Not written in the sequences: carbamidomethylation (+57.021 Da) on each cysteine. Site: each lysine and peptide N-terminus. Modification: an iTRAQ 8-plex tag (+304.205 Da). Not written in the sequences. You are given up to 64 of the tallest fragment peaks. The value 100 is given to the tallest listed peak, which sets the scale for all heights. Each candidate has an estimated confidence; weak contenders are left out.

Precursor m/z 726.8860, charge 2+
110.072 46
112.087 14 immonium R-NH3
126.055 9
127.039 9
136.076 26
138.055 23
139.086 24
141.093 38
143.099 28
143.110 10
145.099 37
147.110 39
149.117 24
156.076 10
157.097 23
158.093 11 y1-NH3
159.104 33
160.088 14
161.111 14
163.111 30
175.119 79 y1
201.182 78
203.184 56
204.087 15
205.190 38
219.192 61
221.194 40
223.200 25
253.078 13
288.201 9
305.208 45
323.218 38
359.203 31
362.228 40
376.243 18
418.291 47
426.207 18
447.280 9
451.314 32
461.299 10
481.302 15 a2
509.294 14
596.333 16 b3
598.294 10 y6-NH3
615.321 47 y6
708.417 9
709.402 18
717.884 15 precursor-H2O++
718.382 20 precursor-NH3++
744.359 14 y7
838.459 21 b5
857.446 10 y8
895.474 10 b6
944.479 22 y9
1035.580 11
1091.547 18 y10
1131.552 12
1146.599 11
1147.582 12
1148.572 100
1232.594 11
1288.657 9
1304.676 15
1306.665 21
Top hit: GFSIEGPSQAR (prob. 99%)
Error: -6.9 ppm; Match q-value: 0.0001; Species: Penaeus vannamei; Measured neutral mass: 1451.757 Da; Termini: one end was not made by the enzyme

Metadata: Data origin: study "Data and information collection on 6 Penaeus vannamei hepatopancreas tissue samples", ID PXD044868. Sample origin: Penaeus vannamei. The sample: material: hepatopancreas; treatment: white spot syndrome virus infection; time: 12 h post infection. The peptides come from proteins digested with trypsin. Spectrometer: Q Exactive HF.